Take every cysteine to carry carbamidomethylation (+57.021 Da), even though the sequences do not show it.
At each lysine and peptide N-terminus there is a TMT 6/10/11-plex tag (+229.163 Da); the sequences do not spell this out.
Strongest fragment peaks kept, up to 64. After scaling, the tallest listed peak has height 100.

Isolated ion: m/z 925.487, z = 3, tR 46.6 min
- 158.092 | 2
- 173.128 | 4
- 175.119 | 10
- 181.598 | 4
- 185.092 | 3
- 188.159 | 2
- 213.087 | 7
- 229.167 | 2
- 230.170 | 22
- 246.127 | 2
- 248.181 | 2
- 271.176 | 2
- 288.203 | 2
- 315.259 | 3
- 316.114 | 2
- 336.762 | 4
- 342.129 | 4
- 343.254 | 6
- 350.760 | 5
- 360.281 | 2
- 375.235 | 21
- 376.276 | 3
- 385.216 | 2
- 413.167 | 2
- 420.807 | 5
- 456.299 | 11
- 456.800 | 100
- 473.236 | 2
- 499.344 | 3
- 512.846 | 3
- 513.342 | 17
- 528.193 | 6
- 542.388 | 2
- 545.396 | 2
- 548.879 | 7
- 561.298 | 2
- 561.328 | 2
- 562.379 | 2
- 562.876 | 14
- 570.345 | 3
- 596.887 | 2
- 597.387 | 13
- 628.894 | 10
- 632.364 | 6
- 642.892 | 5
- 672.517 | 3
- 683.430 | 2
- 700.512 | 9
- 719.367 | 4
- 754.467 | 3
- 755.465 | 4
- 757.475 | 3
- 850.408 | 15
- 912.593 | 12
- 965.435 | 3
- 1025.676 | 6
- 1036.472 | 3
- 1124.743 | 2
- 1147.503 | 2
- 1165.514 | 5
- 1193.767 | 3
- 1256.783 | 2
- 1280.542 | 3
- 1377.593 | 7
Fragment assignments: 456.80 b4²⁺; 230.17 intact tag; 375.24 y3; 513.34 b5²⁺; 850.41 y8; 562.88 b6²⁺; 912.59 b4; 175.12 y1; 700.51 b2; 213.09 PD internal; 1377.59 y13; 528.19 PDEAD internal; 343.25 b1; 1025.68 b5; 642.89 b7²⁺; 350.76 b2²⁺; 1165.51 y11; 719.37 y7; 342.13 PDE internal; 965.44 y9; 185.09 PD-CO internal; 570.35 KPD internal; 1036.47 y10; 315.26 a1; 672.52 a2; 1280.54 y12; 1124.74 b6; 288.20 y2; 683.43 KPDI internal; 413.17 PDEA internal; 158.09 y1-NH3; 1147.50 y11-H2O; 316.11 DEA internal; 561.30 y5; 473.24 y4-NH3; 271.18 y2-NH3
Proposed sequence: LKPDIVCIPDEADMGTADSLR (firm, 99%)
PTMs: only the fixed ones
Intensity explained: 75%
Backbone bonds with an ion: 17 of 20
Protein: Translation initiation factor eIF2B subunit gamma (Eif2b3, P70541)
Species: Rattus norvegicus
Precursor neutral mass: 2773.439 Da

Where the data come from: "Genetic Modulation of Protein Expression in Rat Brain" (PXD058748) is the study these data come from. Organism: Rattus norvegicus. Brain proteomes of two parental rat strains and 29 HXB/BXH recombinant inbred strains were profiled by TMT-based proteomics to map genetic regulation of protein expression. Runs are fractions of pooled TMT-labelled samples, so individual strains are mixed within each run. The sample: material: whole brain. Proteins were subjected to digestion with trypsin. Spectra were acquired by HCD fragmentation; the instrument was Orbitrap Fusion.